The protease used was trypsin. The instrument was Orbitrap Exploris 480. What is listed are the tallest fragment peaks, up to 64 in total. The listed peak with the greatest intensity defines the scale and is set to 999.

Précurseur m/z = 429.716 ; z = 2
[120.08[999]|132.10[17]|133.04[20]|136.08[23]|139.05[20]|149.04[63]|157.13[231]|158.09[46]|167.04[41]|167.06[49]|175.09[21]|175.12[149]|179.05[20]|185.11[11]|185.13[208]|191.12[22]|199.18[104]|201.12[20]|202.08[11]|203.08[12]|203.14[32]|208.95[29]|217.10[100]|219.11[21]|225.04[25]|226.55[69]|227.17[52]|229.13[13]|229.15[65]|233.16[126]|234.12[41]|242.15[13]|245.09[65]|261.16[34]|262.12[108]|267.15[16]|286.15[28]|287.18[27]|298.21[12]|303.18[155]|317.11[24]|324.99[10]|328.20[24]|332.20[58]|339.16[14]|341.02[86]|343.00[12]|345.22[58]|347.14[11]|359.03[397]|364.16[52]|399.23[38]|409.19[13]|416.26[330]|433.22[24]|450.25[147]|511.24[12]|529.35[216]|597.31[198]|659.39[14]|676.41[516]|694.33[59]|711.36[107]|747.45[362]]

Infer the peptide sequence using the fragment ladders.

Charge 2+ and m/z 429.716 put the neutral mass of the precursor at 857.417 Da.

Start at 19.018 (water plus a proton) and follow the y series from the C-terminus:
y1 175.12: +156.10 = R
y 303.18: +128.06 = possibly Q, or A + G (order not shown)
y 450.25: +147.07 = F
y 597.31: +147.06 = F
y 711.36: +114.05 = N
Gap between the last y ion and the whole peptide (MH+): 147.06 = F

From the N-terminus, the b series, with one proton (1.007) as its origin:
b2 262.12: +261.11 = possibly F + N (order not shown)
b3 409.19: +147.07 = F

Sequence with mass gaps: FNFF<gap 128.06>R.

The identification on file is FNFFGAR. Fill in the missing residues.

Gap 128.06 -> GA (128.059)
Whole peptide: calculated 857.418 Da, measured 857.417.

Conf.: 0.99
Peak labels: immonium F at 120.08 | y1-NH3 at 158.09 | y1 at 175.12 | y2-NH3 at 229.13 | a2 at 234.12 | b2-NH3 at 245.09 | b2 at 262.12 | y3-NH3 at 286.15 | y3 at 303.18 | b3 at 409.19 | y4-NH3 at 433.22 | y4 at 450.25 | y5 at 597.31 | y6-NH3 at 694.33 | y6 at 711.36